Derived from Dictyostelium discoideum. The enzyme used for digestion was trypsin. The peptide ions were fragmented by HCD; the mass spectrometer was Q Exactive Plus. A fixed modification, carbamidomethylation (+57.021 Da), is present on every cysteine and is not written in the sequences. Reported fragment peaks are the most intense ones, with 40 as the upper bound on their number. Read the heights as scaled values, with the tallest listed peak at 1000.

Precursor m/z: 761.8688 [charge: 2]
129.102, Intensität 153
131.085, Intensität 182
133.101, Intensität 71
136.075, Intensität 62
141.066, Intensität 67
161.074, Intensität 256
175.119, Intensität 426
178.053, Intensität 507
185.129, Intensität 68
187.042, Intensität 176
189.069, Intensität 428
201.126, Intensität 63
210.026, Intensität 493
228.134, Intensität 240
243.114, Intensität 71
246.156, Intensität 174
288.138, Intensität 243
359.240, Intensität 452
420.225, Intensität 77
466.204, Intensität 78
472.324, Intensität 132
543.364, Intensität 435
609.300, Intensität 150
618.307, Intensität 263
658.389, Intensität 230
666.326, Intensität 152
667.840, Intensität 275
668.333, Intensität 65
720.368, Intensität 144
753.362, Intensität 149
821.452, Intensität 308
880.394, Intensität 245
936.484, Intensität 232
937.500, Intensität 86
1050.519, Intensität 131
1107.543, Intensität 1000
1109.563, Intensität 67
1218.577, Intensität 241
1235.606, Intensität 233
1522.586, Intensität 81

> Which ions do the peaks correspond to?
175.12 [y1 +R], 246.16 [y2 +A], 359.24 [y3 +L], 472.32 [y4 +I], 543.36 [y5 +A], 658.39 [y6 +D], 821.45 [y7 +Y], 936.48 [y8 +D], 1050.52 [y9 +N], 1107.54 [y10 +G], 1235.61 [y11 +Q], 618.31 [y11^2], 667.84 [y12^2 +V], 189.07 [b2 +GM], 288.14 [b3 +V], 1218.58 [y11-NH3], 609.30 [y11-H2O^2], 161.07 [a2], 753.36 [prec-NH3^2], 185.13 [int. AI], 228.13 [int. VQ], 136.08 [Y immonium]

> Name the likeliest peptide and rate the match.
GMVQGNDYDAILAR
Probability correct: 0.99
Other contenders: none found

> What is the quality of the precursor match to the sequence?
Against the calculated m/z of 761.8696, the error is -1.0 ppm.

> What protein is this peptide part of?
Mitofilin (DDB_G0270412, Q55BP9), residues 567 to 580.

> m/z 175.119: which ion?
m/z 175.119 is y1: the last residue (R), charge 1+.

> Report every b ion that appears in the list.
b2 and b3.